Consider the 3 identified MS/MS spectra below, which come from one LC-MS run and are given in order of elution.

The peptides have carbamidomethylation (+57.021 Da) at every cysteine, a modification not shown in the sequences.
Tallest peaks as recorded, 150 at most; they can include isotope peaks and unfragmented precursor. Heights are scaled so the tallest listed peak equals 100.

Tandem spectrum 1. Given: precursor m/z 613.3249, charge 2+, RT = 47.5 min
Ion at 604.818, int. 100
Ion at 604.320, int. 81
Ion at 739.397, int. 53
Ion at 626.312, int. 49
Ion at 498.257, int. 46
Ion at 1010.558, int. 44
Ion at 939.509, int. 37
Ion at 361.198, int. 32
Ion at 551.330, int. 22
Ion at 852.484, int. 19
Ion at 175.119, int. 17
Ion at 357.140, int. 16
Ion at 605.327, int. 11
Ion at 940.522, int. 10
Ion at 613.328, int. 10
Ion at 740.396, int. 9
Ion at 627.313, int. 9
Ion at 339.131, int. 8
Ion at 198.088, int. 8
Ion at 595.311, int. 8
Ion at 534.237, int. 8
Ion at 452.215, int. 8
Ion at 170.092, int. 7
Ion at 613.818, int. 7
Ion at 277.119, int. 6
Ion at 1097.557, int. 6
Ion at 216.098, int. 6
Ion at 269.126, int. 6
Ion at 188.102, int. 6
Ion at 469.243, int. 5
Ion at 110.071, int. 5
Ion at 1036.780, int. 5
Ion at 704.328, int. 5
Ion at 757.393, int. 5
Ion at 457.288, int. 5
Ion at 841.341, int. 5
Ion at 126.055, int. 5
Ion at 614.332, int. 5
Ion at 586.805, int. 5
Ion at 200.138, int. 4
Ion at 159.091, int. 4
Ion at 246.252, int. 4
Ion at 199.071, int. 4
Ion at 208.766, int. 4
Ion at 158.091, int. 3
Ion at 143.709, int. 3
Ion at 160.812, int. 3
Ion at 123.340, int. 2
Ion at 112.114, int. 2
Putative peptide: QSASLLQHWR (confidence 0.99)
PTMs: none
Share of listed intensity explained: 78%
Protein match: Zinc finger protein 843 (ZNF843, Q8N446)
Precursor neutral mass: 1224.635 Da
Assigned peaks: y1 +R at 175.119, y2 +W at 361.198, y3 +H at 498.257, y4 +Q at 626.312, y5 +L at 739.397, y6 +L at 852.484, y7 +S at 939.509, y8 +A at 1010.558, b2 +QS at 216.098, y1-NH3 at 158.091, b2-H2O at 198.088, b2-NH3 at 199.071, b3-H2O at 269.126, b4-NH3 at 357.140, b5-H2O at 469.243, a2 at 188.102, p-H2O++ at 604.320, p-NH3++ at 604.818, p++ at 613.328, Imm-H at 110.071, Imm-W at 159.091, y4 iso1 at 627.313, y5 iso1 at 740.396

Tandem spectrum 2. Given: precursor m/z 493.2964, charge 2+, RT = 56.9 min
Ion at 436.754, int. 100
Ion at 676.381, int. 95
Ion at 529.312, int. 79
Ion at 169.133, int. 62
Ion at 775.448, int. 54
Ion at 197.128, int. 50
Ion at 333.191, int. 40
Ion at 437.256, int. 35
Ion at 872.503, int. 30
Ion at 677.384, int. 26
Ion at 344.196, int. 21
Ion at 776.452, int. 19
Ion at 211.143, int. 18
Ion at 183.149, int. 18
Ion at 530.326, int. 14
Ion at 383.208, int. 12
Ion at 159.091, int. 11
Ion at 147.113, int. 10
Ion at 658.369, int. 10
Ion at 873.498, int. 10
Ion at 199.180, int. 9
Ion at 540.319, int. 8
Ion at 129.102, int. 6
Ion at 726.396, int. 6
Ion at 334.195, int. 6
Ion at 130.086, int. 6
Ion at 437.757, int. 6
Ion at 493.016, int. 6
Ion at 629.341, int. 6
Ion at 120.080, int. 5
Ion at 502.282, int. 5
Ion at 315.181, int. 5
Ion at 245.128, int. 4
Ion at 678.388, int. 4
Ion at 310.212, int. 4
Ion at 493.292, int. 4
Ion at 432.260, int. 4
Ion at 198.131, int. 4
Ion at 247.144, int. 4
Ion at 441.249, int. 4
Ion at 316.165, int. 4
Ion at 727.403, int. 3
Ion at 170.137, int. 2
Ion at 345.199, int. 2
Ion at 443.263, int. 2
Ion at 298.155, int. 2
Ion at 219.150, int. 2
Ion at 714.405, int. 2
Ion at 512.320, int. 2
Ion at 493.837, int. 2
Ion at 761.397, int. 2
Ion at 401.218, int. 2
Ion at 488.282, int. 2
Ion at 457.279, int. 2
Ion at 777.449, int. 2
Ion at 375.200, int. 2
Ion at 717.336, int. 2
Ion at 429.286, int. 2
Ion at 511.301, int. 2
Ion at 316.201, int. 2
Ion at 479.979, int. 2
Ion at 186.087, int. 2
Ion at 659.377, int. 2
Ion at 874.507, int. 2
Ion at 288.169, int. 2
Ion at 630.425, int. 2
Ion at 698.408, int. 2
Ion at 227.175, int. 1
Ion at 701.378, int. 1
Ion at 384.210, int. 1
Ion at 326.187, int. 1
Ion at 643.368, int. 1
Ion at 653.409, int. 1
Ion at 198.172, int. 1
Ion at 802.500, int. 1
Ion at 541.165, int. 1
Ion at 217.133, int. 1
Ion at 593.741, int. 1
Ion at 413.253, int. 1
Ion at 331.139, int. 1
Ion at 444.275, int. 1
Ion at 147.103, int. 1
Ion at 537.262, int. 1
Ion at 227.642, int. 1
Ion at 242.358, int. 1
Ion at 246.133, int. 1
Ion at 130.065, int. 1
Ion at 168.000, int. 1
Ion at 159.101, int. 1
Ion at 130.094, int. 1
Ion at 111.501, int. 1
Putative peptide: LPVFPVWK (confidence 0.99)
PTMs: none
Share of listed intensity explained: 87%
Protein match: Zinc finger protein 843 (ZNF843, Q8N446)
Precursor neutral mass: 984.578 Da
Assigned peaks: y1 +K at 147.113, y2 +W at 333.191, y3 +V at 432.260, y4 +P at 529.312, y5 +F at 676.381, y6 +V at 775.448, y7 +P at 872.503, y7++ at 436.754, b2 +LP at 211.143, b3 +V at 310.212, b4 +F at 457.279, y1-H2O at 129.102, y1-NH3 at 130.086, y2-H2O at 315.181, y2-NH3 at 316.165, y4-H2O at 511.301, a2 at 183.149, a4 at 429.286, p++ at 493.292, int. PV-CO at 169.133, int. PV at 197.128, int. FP-CO at 217.133, int. VF-CO at 219.150, int. FP at 245.128, int. VF at 247.144, int. PVF at 344.196, int. PVW at 383.208, int. PVFP at 441.249, int. VFPV at 443.263, int. PVFPV at 540.319, int. PVFPVW at 726.396, Imm-F at 120.080, Imm-W at 159.091, int. PV-CO iso1 at 170.137, int. PV iso1 at 198.131, int. FP iso1 at 246.133, y2 iso1 at 334.195, int. PVF iso1 at 345.199, int. PVW iso1 at 384.210, y7++ iso1 at 437.256, y7++ iso2 at 437.757, y5 iso1 at 677.384, y5 iso2 at 678.388, int. PVFPVW iso1 at 727.403, y6 iso1 at 776.452, y6 iso2 at 777.449

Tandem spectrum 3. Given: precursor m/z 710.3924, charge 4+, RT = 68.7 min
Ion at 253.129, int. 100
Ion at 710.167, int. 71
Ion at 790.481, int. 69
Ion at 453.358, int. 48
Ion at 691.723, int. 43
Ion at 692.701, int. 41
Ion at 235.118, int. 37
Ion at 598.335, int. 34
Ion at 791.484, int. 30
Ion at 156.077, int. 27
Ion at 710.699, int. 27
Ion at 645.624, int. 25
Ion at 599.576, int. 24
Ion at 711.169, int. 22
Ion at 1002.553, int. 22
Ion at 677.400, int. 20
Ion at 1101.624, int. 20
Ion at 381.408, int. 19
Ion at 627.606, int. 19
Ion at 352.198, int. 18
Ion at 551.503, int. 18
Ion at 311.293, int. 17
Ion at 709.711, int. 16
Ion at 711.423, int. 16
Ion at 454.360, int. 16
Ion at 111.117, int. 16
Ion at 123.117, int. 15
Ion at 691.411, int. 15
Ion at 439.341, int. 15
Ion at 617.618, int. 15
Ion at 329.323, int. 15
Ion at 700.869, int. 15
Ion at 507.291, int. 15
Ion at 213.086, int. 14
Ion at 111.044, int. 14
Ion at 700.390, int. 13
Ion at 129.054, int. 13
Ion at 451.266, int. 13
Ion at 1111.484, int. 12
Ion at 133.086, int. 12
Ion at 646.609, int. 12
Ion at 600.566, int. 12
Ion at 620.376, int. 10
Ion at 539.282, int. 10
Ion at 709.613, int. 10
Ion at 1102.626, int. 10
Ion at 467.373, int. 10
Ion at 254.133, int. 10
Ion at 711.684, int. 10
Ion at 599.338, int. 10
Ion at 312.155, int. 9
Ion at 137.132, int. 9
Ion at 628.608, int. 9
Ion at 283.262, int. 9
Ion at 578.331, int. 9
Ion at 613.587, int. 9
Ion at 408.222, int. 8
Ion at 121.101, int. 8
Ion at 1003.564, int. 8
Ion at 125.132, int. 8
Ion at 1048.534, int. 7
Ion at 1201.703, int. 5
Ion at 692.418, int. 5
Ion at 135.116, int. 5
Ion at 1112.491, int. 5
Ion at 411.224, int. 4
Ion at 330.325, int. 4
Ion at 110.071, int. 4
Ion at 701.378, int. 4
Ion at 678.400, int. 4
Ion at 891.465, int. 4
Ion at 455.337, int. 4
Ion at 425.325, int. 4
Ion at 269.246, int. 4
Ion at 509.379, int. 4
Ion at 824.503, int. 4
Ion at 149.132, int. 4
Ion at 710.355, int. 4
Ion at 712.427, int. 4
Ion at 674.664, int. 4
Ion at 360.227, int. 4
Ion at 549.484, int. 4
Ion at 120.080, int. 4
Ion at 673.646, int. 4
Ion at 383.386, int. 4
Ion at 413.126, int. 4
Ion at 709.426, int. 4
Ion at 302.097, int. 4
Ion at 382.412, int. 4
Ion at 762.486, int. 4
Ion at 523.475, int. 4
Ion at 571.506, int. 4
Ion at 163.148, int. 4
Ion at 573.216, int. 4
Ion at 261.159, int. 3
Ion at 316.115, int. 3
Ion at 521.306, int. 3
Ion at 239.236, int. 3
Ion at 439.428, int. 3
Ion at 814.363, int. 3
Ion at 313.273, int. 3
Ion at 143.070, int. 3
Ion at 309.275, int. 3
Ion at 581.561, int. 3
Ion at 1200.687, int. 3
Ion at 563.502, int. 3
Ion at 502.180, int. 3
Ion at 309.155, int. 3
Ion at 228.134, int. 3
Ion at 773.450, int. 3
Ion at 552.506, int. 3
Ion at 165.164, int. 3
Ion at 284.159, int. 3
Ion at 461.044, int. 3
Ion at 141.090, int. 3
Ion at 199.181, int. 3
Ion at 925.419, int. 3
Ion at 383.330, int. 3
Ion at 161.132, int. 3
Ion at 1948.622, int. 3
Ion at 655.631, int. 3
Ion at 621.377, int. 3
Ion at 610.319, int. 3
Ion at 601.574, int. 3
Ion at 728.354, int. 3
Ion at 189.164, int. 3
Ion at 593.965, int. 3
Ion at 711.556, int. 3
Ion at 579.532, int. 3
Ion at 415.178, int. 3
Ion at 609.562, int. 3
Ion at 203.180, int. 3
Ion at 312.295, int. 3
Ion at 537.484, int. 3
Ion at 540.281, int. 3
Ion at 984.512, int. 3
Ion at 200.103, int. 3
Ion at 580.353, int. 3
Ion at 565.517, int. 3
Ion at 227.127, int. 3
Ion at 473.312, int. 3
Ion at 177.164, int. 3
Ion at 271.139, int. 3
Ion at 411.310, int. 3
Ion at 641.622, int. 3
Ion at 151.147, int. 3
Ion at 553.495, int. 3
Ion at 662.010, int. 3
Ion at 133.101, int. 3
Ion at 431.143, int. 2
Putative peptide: LPPNVVAVPDVVQAAEDADILIFVVPH picked at isotope +1 (confidence 0.90)
PTMs: none
Share of listed intensity explained: 36%
Protein match: Glycerol-3-phosphate dehydrogenase [NAD(+)], cytoplasmic (GPD1, P21695)
Precursor neutral mass: 2837.540 Da (M+1 peak)
Assigned peaks: y1 +H at 156.077, y2 +P at 253.129, y3 +V at 352.198, y4 +V at 451.266, y5 +F at 598.335, y7 +LI at 824.503, b5 at 521.306, b6 +V at 620.376, b7 +A at 691.411, b8 +V at 790.481, b10 +PD at 1002.553, b11 +V at 1101.624, b12 +V at 1200.687, y2-H2O at 235.118, b8-NH3 at 773.450, a8 at 762.486, int. QAA at 271.139, int. DAD at 302.097, int. PPN at 309.155, int. VPD at 312.155, int. AED at 316.115, int. IFV at 360.227, int. PPNV at 408.222, int. VPDV at 411.224, int. EDAD at 431.143, int. LIFV at 473.312, int. PPNVV at 507.291, int. PDVVQ at 539.282, int. PPNVVA at 578.331, int. PDVVQA at 610.319, Imm-H at 110.071, Imm-F at 120.080, y2 iso1 at 254.133, int. PDVVQ iso1 at 540.281, y5 iso1 at 599.338, b6 iso1 at 621.377, b7 iso1 at 692.418, b8 iso1 at 791.484, b10 iso1 at 1003.564, b11 iso1 at 1102.626

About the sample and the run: The sample was obtained from Homo sapiens. Precursor fragmentation: HCD.